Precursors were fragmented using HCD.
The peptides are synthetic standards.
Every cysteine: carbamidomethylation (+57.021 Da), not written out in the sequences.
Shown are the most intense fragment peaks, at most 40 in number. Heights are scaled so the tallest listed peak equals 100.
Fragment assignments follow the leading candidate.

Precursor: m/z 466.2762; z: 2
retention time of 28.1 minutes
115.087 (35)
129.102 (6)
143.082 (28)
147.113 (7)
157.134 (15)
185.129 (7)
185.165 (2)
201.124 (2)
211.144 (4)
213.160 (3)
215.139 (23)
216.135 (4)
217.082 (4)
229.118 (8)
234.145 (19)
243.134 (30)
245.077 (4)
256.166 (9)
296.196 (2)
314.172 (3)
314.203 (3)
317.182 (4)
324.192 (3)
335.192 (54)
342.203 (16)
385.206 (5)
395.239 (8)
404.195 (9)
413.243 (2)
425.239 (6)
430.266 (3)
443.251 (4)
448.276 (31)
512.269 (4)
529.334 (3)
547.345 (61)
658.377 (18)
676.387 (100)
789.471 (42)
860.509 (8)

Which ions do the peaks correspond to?
147.11: y(1) +K, 234.15: y(2) +S, 335.19: y(3) +T, 448.28: y(4) +I, 547.35: y(5) +V, 676.39: y(6) +E, 789.47: y(7) +I, 395.24: y(7)²⁺, 860.51: y(8) +A, 143.08: b(2) +AA, 256.17: b(3) +I, 385.21: b(4) +E, 129.10: y(1)-H2O, 216.14: y(2)-H2O, 317.18: y(3)-H2O, 430.27: y(4)-H2O, 529.33: y(5)-H2O, 658.38: y(6)-H2O, 115.09: a(2), 157.13: int. AI-CO, 185.13: int. AI, 185.17: int. VI-CO, 201.12: int. EV-CO, 213.16: int. VI, 215.14: int. IT, 229.12: int. EV, 243.13: int. IE, 314.17: int. AIE, 324.19: int. IEV-H2O, 342.20: int. IEV, 443.25: int. EVIT

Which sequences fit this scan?
AAIEVITSK, 99%

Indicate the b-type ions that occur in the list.
b2, b3 and b4.

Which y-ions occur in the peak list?
y1, y2, y3, y4, y5, y6, y7 and y8.

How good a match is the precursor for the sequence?
Error -0.8 ppm vs. calculated m/z 466.2766.